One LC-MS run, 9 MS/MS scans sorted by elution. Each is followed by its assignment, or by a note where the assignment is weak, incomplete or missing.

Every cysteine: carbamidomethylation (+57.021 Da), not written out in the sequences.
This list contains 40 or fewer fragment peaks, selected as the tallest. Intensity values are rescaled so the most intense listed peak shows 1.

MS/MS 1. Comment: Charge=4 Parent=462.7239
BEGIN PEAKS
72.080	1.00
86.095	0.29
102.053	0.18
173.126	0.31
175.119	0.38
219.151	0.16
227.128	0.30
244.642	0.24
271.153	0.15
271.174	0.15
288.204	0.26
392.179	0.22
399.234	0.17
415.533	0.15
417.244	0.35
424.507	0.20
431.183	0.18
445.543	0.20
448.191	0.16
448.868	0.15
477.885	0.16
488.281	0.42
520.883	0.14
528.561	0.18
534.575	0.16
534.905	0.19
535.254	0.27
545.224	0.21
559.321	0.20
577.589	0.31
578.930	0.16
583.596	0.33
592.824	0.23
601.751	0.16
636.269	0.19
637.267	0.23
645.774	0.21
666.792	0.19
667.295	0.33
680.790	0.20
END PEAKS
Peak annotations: 175.119 [y(1)]; 288.204 [y(2)]; 417.244 [y(3)]; 488.281 [y(4)]; 244.642 [y(4)^2+]; 559.321 [y(5)]; 534.575 [y(14)^3+]; 583.596 [y(15)^3+]; 545.224 [b(9)^2+]; 680.790 [b(12)^2+]; 271.174 [y(2)-NH3]; 399.234 [y(3)-H2O]; 636.269 [b(11)-H2O^2+]; 219.151 [a(2)]; 72.080 [imm. V]; 86.095 [imm. L/I]; 534.905 [y(14)^3+ iso1]
Plausible peptides:
* VFDKDQNGFISAAELR with a potassium ion in place of a proton (+37.956 Da) (unlocalised) - very likely, 90%
Source protein: Calmodulin-related protein (L484_022525, W9SI08)

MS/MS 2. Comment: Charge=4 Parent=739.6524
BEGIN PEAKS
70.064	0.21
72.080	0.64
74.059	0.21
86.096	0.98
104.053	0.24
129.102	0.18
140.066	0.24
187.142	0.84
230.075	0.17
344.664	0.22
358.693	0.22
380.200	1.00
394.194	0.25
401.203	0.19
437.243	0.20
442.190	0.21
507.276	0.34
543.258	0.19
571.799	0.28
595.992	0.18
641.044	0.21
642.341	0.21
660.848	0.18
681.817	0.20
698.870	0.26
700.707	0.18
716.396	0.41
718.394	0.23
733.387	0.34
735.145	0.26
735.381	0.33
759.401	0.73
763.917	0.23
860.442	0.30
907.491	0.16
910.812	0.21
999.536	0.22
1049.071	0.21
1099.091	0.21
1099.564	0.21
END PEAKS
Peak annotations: 74.059 [y(1)^2+]; 759.401 [y(7)]; 380.200 [y(7)^2+]; 860.442 [y(8)]; 907.491 [y(17)^2+]; 344.664 [b(6)^2+]; 394.194 [b(7)^2+]; 507.276 [b(9)^2+]; 571.799 [b(10)^2+]; 763.917 [b(14)^2+]; 1099.091 [b(20)^2+]; 129.102 [y(1)-H2O]; 698.870 [b(13)-NH3^2+]; 735.145 [parent-H2O^4+]; 735.381 [parent-NH3^4+]; 230.075 [internal ND]; 401.203 [internal LEGT]; 442.190 [internal PGSEA]; 543.258 [internal PNMVT]; 70.064 [imm. P]; 72.080 [imm. V]; 86.096 [imm. L/I]; 104.053 [imm. M]
Plausible peptides:
* ALNDHHVLLEGTLLKPNMVTPGSEAK(+43.01)K - long shot, 30%
* ALNDHHVLLEGTLLKPNMVTPGSEAKK(+43.01) - long shot, 5%
These differ only in where the modification sits.

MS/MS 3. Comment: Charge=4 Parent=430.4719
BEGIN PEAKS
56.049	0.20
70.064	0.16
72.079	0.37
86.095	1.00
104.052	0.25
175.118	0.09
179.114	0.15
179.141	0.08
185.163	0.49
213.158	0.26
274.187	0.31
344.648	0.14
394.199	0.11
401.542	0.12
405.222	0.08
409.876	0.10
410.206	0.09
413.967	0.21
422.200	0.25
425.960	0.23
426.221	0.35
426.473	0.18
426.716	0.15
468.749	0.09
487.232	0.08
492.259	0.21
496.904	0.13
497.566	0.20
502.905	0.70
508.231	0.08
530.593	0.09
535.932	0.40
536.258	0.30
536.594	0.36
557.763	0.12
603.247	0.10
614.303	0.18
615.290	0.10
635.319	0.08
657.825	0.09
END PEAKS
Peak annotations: 175.118 [y(1)]; 274.187 [y(2)]; 405.222 [y(3)]; 492.259 [y(4)]; 422.200 [y(11)^3+]; 502.905 [y(13)^3+]; 535.932 [y(14)^3+]; 213.158 [b(2)]; 614.303 [b(11)^2+]; 657.825 [b(12)^2+]; 185.163 [a(2)]; 426.221 [parent-NH3^4+]; 72.079 [imm. V]; 86.095 [imm. L/I]; 104.052 [imm. M]; 426.473 [parent-NH3^4+ iso1]
Plausible peptides:
* LVLEVAQHLGESMVR, carrying a potassium ion in place of a proton (+37.956 Da) at an undetermined site - very likely, 90%
Source protein: ATP synthase subunit beta (L484_025862, W9R2H6)

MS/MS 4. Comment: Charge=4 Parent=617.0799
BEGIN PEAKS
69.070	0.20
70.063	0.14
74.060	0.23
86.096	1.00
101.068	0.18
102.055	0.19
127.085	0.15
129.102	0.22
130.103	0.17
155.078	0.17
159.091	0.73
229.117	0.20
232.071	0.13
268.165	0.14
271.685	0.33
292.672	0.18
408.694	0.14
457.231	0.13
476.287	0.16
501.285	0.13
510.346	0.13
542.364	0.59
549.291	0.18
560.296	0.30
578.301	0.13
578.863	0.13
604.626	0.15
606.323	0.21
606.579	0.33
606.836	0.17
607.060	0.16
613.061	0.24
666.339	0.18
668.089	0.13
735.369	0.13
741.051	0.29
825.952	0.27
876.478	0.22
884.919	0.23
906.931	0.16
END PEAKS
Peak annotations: nothing assigned
Plausible peptides: unknown

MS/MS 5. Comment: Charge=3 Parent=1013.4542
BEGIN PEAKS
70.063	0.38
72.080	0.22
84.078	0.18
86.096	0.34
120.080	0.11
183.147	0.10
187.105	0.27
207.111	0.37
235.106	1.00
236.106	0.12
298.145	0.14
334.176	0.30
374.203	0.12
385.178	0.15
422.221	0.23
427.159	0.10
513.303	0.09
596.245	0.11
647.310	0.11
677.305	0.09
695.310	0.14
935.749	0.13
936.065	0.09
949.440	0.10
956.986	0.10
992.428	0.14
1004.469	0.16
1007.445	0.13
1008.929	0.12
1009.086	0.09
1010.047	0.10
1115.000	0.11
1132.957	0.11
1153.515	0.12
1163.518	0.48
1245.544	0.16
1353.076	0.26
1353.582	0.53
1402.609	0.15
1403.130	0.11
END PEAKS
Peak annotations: 647.310 [y(5)]; 1008.929 [y(16)^2+]; 1115.000 [y(18)^2+]; 1163.518 [y(19)^2+]; 1353.076 [y(22)^2+]; 1402.609 [y(23)^2+]; 235.106 [b(2)]; 334.176 [b(3)]; 695.310 [b(6)-H2O]; 207.111 [a(2)]; 1007.445 [parent-H2O^3+]; 70.063 [imm. P]; 72.080 [imm. V]; 86.096 [imm. L/I]; 120.080 [imm. F]; 1353.582 [y(22)^2+ iso1]
Plausible peptides:
* SFVSEYPIVSIEDPFDQDDWEHYAK + a sodium ion in place of a proton (+21.982 Da) (site open) - toss-up, 40%

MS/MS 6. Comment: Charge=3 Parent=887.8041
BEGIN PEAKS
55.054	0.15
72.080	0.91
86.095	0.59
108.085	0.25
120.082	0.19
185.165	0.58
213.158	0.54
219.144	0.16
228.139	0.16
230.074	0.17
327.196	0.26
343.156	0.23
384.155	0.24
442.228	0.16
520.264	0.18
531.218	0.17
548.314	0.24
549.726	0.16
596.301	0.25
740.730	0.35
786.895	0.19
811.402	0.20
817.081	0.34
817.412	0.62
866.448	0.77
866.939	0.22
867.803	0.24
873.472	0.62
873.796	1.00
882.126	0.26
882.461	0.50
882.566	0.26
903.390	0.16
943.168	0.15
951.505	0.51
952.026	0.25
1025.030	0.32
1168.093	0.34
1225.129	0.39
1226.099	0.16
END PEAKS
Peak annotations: 866.448 [y(16)^2+]; 951.505 [y(18)^2+]; 1025.030 [y(19)^2+]; 1168.093 [y(21)^2+]; 1225.129 [y(22)^2+]; 817.081 [y(22)^3+]; 213.158 [b(2)]; 327.196 [b(3)]; 442.228 [b(4)]; 817.412 [b(7)]; 596.301 [b(5)-NH3]; 185.165 [a(2)]; 882.126 [parent-NH3^3+]; 230.074 [internal ND]; 72.080 [imm. V]; 86.095 [imm. L/I]; 120.082 [imm. F]; 882.461 [parent-NH3^3+ iso1]
Plausible peptides:
* VINDK(+43.01)FGIVEGLM(+15.99)TTVHSITATQK - toss-up, 40%

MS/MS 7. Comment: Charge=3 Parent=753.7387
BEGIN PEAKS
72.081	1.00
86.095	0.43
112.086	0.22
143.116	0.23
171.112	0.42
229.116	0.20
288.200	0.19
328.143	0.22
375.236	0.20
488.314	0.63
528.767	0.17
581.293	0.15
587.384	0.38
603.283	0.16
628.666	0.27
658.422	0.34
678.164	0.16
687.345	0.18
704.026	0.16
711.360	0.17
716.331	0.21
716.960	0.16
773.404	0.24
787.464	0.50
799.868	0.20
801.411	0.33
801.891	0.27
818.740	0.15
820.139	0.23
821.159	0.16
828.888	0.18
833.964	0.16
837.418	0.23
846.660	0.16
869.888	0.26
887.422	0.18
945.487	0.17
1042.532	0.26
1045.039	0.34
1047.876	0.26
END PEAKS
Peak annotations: 288.200 [y(2)]; 375.236 [y(3)]; 488.314 [y(4)]; 587.384 [y(5)]; 658.422 [y(6)]; 787.464 [y(7)]; 1045.039 [y(18)^2+]; 171.112 [b(2)]; 945.487 [b(8)]; 687.345 [b(12)^2+]; 801.411 [b(14)^2+]; 143.116 [a(2)]; 229.116 [internal VE]; 72.081 [imm. V]; 86.095 [imm. L/I]; 112.086 [imm. R-NH3]
Plausible peptides:
* VAPTYHLYTPSE(+14.02)VEAVISRL - long shot, 30%

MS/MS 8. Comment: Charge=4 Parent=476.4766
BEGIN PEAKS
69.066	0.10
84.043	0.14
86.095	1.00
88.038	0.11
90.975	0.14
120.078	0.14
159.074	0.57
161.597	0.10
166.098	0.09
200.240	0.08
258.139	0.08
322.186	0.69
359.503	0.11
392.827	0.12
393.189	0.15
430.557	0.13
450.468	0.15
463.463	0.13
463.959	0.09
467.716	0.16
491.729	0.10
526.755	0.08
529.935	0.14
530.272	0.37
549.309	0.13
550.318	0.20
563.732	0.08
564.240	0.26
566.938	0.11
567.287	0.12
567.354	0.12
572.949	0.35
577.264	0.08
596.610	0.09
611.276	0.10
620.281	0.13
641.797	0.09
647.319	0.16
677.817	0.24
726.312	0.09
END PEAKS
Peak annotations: nothing assigned
Plausible peptides: unidentified

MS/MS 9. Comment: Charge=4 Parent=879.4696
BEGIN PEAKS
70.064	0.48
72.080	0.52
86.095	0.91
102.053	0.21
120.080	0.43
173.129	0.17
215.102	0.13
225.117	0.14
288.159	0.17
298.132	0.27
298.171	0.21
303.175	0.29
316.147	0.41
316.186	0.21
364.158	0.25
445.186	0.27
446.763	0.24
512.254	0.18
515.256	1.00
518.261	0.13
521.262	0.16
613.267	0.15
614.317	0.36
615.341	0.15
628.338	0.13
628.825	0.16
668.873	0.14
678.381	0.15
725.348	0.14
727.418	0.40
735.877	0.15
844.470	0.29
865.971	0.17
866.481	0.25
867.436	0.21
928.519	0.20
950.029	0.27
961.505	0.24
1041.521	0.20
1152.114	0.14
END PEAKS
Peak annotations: nothing assigned
Plausible peptides: not identified

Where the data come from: Source organism: Morus alba. Conditions of this sample: material: suspension culture cells; extract: total protein, phenol extraction, tryptic digest. Enzymatic digestion was performed using trypsin. Instrument: 6550 iFunnel Q-TOF LC/MS; fragmentation: CID.